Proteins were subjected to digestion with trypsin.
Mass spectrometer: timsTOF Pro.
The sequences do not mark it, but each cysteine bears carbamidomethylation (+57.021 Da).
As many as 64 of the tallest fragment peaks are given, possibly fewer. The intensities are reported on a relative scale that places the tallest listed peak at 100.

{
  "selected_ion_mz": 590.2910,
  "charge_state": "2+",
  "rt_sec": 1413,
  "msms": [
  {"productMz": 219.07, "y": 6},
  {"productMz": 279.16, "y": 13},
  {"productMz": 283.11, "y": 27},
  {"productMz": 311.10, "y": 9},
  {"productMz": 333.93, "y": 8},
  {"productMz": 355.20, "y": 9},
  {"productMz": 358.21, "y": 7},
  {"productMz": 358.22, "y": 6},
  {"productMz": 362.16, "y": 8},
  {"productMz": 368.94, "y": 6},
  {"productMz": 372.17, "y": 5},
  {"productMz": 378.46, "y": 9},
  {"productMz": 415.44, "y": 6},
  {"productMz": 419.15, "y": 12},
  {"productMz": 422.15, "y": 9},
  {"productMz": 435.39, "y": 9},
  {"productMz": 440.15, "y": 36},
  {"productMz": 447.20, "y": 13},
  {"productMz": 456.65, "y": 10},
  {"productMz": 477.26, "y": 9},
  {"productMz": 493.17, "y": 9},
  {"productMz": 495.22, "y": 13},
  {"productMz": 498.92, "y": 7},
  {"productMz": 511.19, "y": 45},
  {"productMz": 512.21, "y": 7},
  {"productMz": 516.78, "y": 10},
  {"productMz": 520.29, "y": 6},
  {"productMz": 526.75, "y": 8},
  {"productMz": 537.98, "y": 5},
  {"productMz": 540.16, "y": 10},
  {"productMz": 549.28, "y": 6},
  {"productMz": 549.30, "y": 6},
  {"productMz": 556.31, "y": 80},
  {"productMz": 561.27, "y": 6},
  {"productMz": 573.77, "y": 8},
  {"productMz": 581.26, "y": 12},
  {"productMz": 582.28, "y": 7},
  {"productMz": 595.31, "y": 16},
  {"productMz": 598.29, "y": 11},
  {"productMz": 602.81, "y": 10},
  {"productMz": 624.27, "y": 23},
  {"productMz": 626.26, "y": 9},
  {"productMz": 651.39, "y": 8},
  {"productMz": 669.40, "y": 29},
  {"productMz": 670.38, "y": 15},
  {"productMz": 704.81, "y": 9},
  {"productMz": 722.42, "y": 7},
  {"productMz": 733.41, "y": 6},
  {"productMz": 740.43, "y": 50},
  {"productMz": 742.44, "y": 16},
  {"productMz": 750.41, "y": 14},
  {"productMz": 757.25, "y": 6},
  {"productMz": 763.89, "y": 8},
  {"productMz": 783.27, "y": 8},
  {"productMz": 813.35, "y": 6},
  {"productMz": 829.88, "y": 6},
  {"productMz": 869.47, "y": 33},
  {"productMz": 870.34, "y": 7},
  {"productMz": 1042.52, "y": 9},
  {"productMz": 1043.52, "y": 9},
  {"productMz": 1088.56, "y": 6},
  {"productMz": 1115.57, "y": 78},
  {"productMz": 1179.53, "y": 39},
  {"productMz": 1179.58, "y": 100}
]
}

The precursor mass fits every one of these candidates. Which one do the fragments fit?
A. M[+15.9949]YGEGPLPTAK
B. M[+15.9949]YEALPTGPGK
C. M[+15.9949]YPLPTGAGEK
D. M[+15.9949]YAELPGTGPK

B
Count the b and y ions that match: 3 for A, 10 for B, 3 for C and 7 for D.

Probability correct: 99%
Labelled peaks: a2 283.11 | b2 311.10 | y4 358.21 | b3 440.15 | b4-H2O 493.17 | b4 511.19 | y10²⁺ 516.78 | y6 556.31 | b5 624.27 | y7-H2O 651.39 | y7 669.40 | y8-H2O 722.42 | y8 740.43 | y9 869.47 | prec 1179.58